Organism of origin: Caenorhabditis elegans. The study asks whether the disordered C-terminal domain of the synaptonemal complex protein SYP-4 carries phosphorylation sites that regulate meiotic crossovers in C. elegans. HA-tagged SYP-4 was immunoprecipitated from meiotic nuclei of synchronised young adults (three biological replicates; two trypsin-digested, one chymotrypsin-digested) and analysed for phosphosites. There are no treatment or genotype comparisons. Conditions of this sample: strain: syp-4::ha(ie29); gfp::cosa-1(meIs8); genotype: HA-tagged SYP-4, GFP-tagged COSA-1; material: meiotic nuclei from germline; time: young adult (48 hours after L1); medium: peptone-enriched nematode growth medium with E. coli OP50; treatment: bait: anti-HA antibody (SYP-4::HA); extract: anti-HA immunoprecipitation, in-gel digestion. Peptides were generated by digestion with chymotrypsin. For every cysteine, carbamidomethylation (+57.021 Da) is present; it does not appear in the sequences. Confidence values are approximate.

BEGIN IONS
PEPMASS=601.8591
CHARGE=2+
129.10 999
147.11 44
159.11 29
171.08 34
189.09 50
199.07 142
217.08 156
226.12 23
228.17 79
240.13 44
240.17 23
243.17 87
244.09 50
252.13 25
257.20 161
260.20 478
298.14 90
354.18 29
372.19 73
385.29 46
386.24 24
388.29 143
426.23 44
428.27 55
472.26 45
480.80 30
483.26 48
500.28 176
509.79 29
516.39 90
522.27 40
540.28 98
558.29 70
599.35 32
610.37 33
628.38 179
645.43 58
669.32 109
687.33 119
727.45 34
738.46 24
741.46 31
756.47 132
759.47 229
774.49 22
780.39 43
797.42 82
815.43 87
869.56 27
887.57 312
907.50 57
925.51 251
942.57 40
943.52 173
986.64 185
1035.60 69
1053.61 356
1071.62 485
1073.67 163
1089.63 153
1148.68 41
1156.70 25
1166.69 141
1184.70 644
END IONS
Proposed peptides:
1) ESVKNEKKKL - 0.99
Share of listed intensity explained: 61%
Cleavages seen: 9 of 9
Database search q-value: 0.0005
Source protein: Glucosidase 2 subunit beta (CELE_ZK1307.8, G5EC87)
Location: 208-217
Taxon: Caenorhabditis elegans
Observed mass: 1201.704 Da
Order not fixed by the main ion series: none
Peak identities:
1071.62  b9
260.20  y2
1053.61  b9-H2O
887.57  y7
925.51  b8-H2O
759.47  y6
986.64  y8
500.28  int KNEK
943.52  b8
1073.67  y9
257.20  int KK
217.08  b2
388.29  y3
199.07  b2-H2O
687.33  b6
669.32  b6-H2O
540.28  b5-H2O
516.39  y4
298.14  b3-H2O
243.17  y2-NH3
815.43  b7
797.42  b7-H2O
228.17  int VK
372.19  int KNE
558.29  b5
645.43  y5
189.09  a2
244.09  int NE
385.29  int KKK
472.26  b8^2
426.23  b4-H2O
741.46  y6-H2O
354.18  int KNE-H2O
869.56  y7-H2O
386.24  int EKK